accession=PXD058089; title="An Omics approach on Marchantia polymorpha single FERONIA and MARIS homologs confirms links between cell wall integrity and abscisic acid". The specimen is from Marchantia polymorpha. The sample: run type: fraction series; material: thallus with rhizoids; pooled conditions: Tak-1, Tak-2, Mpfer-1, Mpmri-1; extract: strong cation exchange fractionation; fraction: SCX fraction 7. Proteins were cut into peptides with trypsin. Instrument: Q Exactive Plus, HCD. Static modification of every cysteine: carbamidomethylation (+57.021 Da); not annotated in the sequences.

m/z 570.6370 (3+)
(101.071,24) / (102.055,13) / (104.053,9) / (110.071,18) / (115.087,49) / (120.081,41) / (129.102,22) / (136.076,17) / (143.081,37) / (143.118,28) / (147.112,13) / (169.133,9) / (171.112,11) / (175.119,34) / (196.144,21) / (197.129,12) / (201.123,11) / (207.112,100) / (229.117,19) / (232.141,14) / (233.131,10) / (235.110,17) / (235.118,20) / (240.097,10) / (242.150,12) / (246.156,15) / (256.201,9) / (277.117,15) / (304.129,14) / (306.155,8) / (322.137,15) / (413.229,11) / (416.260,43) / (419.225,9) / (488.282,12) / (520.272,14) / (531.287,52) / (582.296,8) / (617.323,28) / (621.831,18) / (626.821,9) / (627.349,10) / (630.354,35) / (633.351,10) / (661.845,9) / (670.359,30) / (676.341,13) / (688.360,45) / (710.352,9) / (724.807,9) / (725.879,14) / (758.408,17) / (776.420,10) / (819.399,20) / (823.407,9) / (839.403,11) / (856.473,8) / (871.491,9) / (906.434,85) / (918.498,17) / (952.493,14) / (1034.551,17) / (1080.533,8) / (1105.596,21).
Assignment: AAVEPHAYLQVDALGR
Probability: 99%
Mods: none
Theoretical neutral mass: 1708.8897 Da
Mass error: -0.3 ppm
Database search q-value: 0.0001
Neutral mass: 1708.889 Da
Order not shown by the fragments: A13-L14
Marked peaks: 531.287 (y5), 115.087 (a2), 416.260 (y4), 143.081 (b2), 630.354 (y6), 175.119 (y1), 670.359 (y12 2+), 101.071 (imm. Q), 1105.596 (y10), 110.071 (imm. H), 621.831 (y11 2+), 1034.551 (y9), 758.408 (y7), 136.076 (imm. Y), 232.141 (y2), 952.493 (b9), 725.879 (y13-H2O 2+), 102.055 (imm. E), 676.341 (b7), 242.150 (b3), 839.403 (b8), 871.491 (y8), 661.845 (y12-NH3 2+), 306.155 (internal PHA), 1080.533 (b10)
Probably co-isolated: SFSMAELEAR, 2+, precursor 570.77. Ions: 246.156 (y2), 322.137 (b3), 488.282 (y4), 617.323 (y5), 688.360 (y6), 819.399 (y7), 906.434 (y8)